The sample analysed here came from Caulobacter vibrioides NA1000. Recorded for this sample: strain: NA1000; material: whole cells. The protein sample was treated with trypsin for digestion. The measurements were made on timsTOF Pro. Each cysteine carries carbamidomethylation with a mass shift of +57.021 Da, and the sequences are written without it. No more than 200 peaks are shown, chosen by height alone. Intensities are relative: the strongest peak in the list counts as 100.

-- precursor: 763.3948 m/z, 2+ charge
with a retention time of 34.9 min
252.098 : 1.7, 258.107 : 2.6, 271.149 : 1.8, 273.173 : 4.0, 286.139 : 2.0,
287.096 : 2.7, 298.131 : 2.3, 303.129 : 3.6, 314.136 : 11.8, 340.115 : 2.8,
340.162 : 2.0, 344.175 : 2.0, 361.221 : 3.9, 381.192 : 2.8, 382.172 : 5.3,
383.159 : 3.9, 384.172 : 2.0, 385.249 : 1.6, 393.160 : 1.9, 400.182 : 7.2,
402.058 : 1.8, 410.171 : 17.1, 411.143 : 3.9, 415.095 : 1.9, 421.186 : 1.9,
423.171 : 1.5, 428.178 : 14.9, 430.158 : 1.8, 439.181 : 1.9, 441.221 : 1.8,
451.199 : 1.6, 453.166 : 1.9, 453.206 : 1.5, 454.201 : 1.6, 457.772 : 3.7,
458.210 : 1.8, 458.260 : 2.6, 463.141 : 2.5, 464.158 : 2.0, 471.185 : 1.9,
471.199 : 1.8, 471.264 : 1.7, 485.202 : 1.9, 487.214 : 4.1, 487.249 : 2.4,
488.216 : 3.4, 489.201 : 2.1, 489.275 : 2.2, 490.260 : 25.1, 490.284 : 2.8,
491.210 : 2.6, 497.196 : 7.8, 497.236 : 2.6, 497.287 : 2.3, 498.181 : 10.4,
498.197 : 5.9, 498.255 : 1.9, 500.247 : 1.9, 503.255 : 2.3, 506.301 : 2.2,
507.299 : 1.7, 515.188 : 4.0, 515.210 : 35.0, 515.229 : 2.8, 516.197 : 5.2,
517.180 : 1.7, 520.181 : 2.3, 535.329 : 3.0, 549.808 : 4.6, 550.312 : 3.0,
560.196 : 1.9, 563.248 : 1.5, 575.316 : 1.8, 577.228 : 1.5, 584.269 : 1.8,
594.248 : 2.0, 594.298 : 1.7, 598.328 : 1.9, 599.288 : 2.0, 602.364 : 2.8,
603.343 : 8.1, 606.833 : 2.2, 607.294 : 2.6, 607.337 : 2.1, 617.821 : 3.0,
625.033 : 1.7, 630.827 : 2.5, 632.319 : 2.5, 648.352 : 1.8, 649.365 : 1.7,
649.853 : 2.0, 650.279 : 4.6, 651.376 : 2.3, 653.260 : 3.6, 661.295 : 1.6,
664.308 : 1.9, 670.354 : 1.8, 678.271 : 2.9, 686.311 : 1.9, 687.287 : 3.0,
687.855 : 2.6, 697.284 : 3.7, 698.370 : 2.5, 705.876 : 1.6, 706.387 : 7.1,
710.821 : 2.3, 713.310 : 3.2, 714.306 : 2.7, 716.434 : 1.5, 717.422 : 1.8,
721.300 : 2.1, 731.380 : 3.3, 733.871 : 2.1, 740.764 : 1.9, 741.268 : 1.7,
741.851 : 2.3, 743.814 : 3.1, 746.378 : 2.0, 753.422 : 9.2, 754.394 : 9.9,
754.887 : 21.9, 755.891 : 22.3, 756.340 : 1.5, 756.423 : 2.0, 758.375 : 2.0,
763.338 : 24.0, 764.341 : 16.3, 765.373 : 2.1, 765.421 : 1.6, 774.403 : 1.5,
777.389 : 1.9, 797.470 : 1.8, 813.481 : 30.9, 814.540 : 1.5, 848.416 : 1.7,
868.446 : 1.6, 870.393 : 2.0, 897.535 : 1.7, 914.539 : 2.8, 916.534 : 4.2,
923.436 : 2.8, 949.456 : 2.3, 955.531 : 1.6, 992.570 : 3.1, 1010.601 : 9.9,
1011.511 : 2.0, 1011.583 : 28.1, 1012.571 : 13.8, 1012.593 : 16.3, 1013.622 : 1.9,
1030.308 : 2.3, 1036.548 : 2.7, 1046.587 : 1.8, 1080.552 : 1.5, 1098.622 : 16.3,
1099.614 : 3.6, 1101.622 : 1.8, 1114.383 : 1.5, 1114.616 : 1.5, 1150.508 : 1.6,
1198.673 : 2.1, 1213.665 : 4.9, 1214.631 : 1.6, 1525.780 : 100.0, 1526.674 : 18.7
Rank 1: DPTNSPTPLIQ[Deamidated]VSR
Posterior probability: 98%
Close rivals: none
Mods: deamidation on Q11
Precursor error: -2.2 ppm
Backbone bonds with an ion: 10 of 13
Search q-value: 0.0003
Neutral mass: 1524.775 Da
Matched peaks: a3 at 286.139; internal-TNS at 303.129; b3 at 314.136; y3 at 361.221; a4 at 400.182; b4-H2O at 410.171; b4-NH3 at 411.143; b4 at 428.178; y8^2+ at 457.772; a5 at 487.214; y4 at 490.260; b5-H2O at 497.196; internal-PTNSP at 497.236; y9-H2O^2+ at 497.287; b5-NH3 at 498.181; y9^2+ at 506.301; b5 at 515.210; y10^2+ at 549.808; y10^2+ isotope at 550.312; b6-H2O at 594.248; y11-NH3^2+ at 598.328; y5 at 603.343; y11^2+ at 606.833; y11^2+ isotope at 607.337; y12-H2O^2+ at 648.352; internal-PTPLIQ[Deamidated] at 651.376; y13^2+ at 705.876; b7 at 713.310; y6 at 716.434; prec-H2O^2+ at 754.394; prec-NH3^2+ at 754.887; y7 at 813.481; y8 at 914.539; b9 at 923.436; y9 at 1011.583; y9 isotope at 1012.593; b10 at 1036.548; y10 at 1098.622; prec at 1525.780